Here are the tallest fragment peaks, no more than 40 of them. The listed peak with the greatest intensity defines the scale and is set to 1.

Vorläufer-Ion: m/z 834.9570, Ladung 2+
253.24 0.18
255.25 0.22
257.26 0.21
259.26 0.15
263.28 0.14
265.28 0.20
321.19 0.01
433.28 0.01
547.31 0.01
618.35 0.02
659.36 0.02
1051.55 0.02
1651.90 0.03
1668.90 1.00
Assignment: [TMTpro]-QNAPEAESSK[TMTpro] - probable, 90%
Error: +1.1 ppm; Matched intensity: 48%; Backbone bonds with an ion: 3 of 9; Order not fixed by the main ion series: P4-K10
Marked peaks: 433.28: b(1), 547.31: b(2), 618.35: b(3), 1051.55: y(7), 1668.90: p

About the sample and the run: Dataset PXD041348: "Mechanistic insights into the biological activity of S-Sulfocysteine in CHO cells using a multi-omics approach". Taxonomy: Cricetulus griseus. Sample details: run type: fraction series; strain: CHO-K1 GS; material: cells; extract: tryptic peptides, high pH reversed-phase fraction; fraction: fraction 1. Digest: trypsin. Instrument for these spectra: timsTOF Pro.